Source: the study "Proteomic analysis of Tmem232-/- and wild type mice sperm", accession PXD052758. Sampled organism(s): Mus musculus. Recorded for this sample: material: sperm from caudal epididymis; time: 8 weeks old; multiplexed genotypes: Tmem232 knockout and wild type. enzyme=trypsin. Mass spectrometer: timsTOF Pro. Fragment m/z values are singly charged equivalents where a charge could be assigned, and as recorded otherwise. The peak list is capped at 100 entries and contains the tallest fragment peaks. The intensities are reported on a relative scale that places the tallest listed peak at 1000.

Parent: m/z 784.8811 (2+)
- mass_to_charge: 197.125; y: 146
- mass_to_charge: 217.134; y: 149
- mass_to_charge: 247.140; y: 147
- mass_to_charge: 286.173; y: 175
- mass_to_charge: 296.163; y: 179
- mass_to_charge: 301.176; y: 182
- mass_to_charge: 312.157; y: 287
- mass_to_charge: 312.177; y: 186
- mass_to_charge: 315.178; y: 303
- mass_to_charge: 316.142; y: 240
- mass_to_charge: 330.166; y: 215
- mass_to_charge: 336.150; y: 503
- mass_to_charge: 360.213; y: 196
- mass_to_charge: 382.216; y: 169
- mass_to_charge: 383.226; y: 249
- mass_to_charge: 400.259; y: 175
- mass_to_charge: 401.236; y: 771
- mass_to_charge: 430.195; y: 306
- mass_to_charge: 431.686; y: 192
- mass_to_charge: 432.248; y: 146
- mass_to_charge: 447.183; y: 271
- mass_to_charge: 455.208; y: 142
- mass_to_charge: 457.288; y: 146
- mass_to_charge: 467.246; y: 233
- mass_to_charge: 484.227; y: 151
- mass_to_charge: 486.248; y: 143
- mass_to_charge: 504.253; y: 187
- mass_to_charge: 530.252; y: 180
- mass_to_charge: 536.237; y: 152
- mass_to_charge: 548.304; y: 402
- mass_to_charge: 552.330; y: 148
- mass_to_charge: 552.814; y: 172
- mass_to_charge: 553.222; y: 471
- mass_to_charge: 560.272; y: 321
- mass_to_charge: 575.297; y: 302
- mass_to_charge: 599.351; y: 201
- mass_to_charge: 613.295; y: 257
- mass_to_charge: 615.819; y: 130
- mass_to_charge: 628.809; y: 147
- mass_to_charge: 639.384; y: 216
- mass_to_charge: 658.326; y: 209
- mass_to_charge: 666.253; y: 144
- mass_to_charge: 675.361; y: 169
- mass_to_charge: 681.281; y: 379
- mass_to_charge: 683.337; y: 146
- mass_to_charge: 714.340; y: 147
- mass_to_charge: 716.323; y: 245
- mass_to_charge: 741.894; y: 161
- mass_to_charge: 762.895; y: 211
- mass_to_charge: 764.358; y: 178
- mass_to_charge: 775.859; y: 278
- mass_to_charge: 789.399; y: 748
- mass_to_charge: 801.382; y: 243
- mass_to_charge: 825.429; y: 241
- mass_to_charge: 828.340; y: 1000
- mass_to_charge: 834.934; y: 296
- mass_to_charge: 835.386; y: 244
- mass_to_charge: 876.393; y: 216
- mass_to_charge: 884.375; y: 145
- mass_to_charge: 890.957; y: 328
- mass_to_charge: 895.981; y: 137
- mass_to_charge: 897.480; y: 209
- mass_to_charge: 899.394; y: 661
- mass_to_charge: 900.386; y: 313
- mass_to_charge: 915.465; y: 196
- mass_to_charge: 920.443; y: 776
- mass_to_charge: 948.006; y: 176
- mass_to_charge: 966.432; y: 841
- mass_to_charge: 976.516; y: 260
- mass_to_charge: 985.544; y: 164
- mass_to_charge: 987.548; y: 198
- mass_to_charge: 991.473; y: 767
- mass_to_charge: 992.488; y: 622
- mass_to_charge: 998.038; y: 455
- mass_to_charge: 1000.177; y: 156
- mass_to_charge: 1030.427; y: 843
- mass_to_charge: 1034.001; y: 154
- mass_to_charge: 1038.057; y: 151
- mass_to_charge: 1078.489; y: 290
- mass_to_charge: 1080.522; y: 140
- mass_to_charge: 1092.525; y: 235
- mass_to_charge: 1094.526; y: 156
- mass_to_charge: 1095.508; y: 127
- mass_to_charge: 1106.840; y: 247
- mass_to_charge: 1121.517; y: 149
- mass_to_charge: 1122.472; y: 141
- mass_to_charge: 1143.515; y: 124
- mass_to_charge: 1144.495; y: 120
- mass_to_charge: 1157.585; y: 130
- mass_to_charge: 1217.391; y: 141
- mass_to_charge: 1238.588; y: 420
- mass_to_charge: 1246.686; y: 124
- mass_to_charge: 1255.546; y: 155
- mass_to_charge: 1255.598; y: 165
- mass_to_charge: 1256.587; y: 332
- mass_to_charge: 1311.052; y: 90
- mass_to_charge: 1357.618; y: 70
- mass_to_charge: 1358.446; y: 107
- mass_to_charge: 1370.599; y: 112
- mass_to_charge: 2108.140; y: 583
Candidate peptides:
1) EAIYTAMNQVLC(cam)R: near certain, 99%
PTMs: carbamidomethylation on C12
Formula: C66H109N19O21S2
Monoisotopic mass: 1567.7487 Da
Mass error: -0.7 ppm
Matched intensity: 17%
Backbone bonds with an ion: 7 of 12
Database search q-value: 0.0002
Organism: Mus musculus
Assignments: 920.443 y7 | 991.473 y8 | 789.399 y6 | 1238.588 y10-NH3 | 560.272 b5-H2O | 1092.525 y9 | 876.393 b8-H2O | 658.326 y5-NH3 | 296.163 b3-H2O | 286.173 a3 | 675.361 y5 | 1255.598 y10 | 1121.517 b10